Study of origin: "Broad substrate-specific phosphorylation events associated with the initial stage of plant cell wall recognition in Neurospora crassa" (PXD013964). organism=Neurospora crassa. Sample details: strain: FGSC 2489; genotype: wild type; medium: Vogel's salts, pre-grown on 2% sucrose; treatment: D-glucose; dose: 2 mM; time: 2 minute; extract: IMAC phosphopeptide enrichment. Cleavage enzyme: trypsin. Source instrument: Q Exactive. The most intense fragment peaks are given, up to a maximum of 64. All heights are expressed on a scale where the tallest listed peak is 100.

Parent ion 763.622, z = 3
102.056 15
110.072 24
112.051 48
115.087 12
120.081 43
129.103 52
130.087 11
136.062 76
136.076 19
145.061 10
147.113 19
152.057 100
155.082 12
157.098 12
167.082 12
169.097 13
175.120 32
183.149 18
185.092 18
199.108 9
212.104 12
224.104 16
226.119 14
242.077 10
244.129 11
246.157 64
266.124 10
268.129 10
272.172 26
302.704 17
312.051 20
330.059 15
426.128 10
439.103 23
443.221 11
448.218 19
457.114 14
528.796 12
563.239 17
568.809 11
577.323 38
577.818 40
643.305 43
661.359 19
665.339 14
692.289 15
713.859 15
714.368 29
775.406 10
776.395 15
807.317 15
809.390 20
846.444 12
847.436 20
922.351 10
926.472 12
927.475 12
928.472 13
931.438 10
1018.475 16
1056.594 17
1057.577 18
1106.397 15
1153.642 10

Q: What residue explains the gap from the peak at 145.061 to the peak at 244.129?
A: The step is 99.068; valine (V) has residue mass 99.068 and matches it.

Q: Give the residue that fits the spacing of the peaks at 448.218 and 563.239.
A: The gap comes to 115.021. The residue that fits is aspartate (D), residue mass 115.027.

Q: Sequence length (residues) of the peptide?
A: Residues: 21.

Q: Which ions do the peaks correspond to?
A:
- E immonium, 102.056
- H immonium, 110.072
- F immonium, 120.081
- b2, 145.061
- y1, 175.120
- b3-H2O, 226.119
- b3, 244.129
- y2, 246.157
- y4, 448.218
- y5, 563.239
- y6, 692.289
- y7, 807.317
- b9, 809.390
- y8, 922.351
- y10-H3PO4, 1106.397

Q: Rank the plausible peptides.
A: SGVATHQGAFEDS[+79.9663]DDEDSDAR
How sure: 0.98

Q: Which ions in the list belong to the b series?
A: b2, b3 and b9.

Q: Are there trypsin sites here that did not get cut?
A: No.